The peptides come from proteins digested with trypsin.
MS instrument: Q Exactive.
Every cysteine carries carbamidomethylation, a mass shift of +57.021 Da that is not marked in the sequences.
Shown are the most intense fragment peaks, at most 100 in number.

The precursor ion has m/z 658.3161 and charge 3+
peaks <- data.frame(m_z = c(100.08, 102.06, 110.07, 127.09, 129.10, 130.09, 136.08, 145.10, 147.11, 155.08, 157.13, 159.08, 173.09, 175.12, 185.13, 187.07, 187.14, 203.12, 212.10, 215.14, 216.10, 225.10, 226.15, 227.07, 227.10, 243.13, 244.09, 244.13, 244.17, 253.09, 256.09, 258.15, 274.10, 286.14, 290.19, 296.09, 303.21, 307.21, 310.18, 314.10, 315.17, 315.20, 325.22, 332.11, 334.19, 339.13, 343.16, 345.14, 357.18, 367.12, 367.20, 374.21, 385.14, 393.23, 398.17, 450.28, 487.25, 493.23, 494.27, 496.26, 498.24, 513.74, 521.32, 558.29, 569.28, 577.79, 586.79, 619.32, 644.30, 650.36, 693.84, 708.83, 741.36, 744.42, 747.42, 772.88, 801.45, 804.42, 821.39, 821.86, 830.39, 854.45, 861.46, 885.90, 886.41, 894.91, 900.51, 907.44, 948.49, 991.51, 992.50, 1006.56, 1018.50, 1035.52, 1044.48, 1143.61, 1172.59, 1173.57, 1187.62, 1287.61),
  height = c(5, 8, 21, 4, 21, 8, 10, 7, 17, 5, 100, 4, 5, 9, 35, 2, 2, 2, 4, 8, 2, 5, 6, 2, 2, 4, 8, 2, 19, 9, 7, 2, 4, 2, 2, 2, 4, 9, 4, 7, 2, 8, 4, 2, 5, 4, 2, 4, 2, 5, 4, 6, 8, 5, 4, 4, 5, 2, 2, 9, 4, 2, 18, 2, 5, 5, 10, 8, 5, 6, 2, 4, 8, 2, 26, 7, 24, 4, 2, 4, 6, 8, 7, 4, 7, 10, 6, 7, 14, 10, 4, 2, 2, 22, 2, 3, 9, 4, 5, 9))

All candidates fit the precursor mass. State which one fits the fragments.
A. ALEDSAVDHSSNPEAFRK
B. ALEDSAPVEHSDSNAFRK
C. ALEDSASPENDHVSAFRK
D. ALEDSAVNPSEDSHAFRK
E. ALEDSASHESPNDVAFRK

Result: A, ALEDSAVDHSSNPEAFRK. b and y ions matched: 19 for A, 9 for B, 9 for C, 12 for D and 9 for E.

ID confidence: 99%
Annotated peaks:
  102.06 immonium E
  110.07 immonium H
  129.10 y1-H2O
  130.09 y1-NH3
  147.11 y1
  157.13 a2
  159.08 SA internal
  185.13 b2
  212.10 NP internal
  215.14 LE-CO internal
  225.10 HS internal
  227.10 PE internal
  243.13 LE internal
  253.09 DH internal
  256.09 DSA-H2O internal
  258.15 SAV internal
  274.10 DSA internal
  286.14 AVD internal
  303.21 y2
  314.10 EDS-H2O internal
  332.11 EDS internal
  374.21 y6^2
  450.28 y3
  521.32 y4
  577.79 y10-H2O^2
  586.79 y10^2
  644.30 y11^2
  650.36 y5
  693.84 y12^2
  747.42 y6
  772.88 y14^2
  821.39 y15-H2O^2
  830.39 y15^2
  861.46 y7
  885.90 y16-H2O^2
  886.41 y16-NH3^2
  894.91 y16^2
  948.49 y8
  1018.50 y9-NH3
  1035.52 y9
  1172.59 y10
  1287.61 y11